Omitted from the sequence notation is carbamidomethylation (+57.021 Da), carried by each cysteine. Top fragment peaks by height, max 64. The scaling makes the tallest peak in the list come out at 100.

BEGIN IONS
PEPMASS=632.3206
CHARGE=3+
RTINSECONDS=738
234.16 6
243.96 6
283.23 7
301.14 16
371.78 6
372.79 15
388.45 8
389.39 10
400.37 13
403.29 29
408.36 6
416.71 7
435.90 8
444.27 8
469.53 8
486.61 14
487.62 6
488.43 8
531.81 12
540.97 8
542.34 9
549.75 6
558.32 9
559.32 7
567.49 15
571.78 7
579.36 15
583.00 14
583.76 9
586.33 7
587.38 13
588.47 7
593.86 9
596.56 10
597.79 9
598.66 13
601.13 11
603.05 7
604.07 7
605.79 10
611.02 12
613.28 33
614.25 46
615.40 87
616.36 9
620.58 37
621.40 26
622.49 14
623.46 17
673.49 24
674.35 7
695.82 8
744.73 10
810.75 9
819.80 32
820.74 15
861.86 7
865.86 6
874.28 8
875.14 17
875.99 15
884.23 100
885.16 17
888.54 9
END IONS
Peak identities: 389.39 = y4, 673.49 = y8, 372.79 = y9++ +A, 888.54 = y11 +GS, 531.81 = y13++ +SS, 819.80 = y20++, 884.23 = y21++ +E, 567.49 = b13-H2O++, 542.34 = y6-NH3 or b6-H2O, 875.14 = b21++ or y21-H2O++, 674.35 = y8 isotope
Assignment: KEGTGSTATSSGSAGGAVGKGK - 0.99
Chemical formula: C75H131N25O32 | Mass error: +0.4 ppm | Share of listed intensity explained: 26% | Order not shown by the fragments: G3-T9, G12-S13, G15-V18, G19-K22

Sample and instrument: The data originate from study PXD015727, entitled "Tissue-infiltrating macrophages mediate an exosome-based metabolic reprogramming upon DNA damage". The sample was taken from Mus musculus. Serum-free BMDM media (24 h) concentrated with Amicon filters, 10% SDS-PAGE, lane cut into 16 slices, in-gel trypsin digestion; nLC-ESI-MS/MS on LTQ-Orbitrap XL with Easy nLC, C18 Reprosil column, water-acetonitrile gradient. Sample details: run type: fraction series; material: bone marrow-derived macrophage conditioned medium; medium: serum-free medium; time: 24 hours culture; extract: SDS-PAGE gel slices, in-gel trypsin digest. The sample was digested using trypsin. MS2 resolution: low (0.5 m/z tolerance).